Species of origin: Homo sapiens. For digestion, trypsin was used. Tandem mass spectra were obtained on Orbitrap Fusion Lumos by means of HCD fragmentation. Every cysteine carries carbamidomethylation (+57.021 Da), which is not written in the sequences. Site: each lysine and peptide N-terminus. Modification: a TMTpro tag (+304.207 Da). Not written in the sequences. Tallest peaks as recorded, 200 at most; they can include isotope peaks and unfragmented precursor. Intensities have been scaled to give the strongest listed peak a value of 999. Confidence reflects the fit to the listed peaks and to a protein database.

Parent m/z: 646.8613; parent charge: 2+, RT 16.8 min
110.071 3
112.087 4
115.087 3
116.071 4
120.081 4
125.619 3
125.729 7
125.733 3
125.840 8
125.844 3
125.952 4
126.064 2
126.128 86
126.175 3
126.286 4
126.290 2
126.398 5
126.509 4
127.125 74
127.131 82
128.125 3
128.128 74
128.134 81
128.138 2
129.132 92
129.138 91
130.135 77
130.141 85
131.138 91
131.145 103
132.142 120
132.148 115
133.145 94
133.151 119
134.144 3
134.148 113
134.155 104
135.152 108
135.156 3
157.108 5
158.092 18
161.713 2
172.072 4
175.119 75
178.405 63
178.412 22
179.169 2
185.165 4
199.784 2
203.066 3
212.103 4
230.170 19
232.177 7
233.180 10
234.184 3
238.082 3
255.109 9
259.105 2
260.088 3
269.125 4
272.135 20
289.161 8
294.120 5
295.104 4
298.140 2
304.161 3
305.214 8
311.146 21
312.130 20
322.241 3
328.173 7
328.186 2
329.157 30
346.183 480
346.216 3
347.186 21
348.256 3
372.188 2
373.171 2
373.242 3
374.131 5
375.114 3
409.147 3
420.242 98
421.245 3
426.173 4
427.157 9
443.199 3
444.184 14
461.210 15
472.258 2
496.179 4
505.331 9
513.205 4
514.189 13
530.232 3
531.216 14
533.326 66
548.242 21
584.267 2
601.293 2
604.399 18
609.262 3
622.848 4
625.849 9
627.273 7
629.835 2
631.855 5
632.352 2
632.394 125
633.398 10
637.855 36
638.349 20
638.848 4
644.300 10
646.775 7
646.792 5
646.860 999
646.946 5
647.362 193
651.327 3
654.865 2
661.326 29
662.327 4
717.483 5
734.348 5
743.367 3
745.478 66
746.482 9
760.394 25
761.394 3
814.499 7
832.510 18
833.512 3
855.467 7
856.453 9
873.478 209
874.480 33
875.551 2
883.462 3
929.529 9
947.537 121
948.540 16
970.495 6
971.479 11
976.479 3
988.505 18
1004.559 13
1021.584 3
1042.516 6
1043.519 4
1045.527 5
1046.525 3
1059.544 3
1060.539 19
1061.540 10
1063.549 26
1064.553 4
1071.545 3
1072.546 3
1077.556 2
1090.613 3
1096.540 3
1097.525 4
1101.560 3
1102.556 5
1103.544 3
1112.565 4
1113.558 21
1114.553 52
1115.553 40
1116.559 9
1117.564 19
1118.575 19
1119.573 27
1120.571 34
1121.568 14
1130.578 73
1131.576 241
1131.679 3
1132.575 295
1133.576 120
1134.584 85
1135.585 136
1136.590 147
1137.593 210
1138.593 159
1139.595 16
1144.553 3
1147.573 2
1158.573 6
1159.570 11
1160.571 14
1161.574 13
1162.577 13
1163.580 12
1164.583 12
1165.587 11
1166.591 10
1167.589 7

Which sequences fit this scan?
DLVLSDGNR
Estimated probability: 99%

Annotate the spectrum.
- y1 +R, 175.119
- y2 +N, 289.161
- y3 +G, 346.183
- y4 +D, 461.210
- y5 +S, 548.242
- y6 +L, 661.326
- y7 +V, 760.394
- y8 +L, 873.478
- b1 +D, 420.242
- b2 +L, 533.326
- b3 +V, 632.394
- b4 +L, 745.478
- b5 +S, 832.510
- b6 +D, 947.537
- b7 +G, 1004.559
- y1-18, 157.108
- y1-17, 158.092
- y2-17, 272.135
- y3-18, 328.173
- y3-17, 329.157
- y4-18, 443.199
- y4-17, 444.184
- y5-18, 530.232
- y5-17, 531.216
- y6-17, 644.300
- y7-17, 743.367
- y7-17^2, 372.188
- y8-18, 855.467
- y8-17, 856.453
- b5-18, 814.499
- b6-18, 929.529
- a2, 505.331
- a3, 604.399
- a4, 717.483
- prec-18^2, 637.855
- prec-17^2, 638.349
- prec^2, 646.860
- internal-GN, 172.072
- internal-SD, 203.066
- internal-SDG, 260.088
- internal-LSDG, 373.171
- internal-SDGN, 374.131
- R-17 immonium, 112.087
- cleaved tag, 305.214
- reporter, 126.128
- reporter, 127.125
- reporter, 127.131
- reporter, 128.125
- reporter, 128.128
- reporter, 128.134
- reporter, 128.138
- reporter, 129.132
- reporter, 129.138
- reporter, 130.135
- reporter, 130.141
- reporter, 131.138
- reporter, 131.145
- reporter, 132.142
- reporter, 132.148
- reporter, 133.145
- reporter, 133.151
- reporter, 134.144
- reporter, 134.148
- reporter, 134.155
- reporter, 135.152
- reporter, 135.156
- y3 iso1, 347.186
- b1 iso1, 421.245
- b3 iso1, 633.398
- prec-17^2 iso1, 638.848
- prec^2 iso1, 647.362
- y6 iso1, 662.327
- b4 iso1, 746.482
- y7 iso1, 761.394
- b5 iso1, 833.512
- y8 iso1, 874.480
- b6 iso1, 948.540

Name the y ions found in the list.
y1, y2, y3, y4, y5, y6, y7 and y8.

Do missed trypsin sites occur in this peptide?
The peptide contains none.

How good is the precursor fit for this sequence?
The m/z should be 646.8601 in theory, so the error is +1.8 ppm.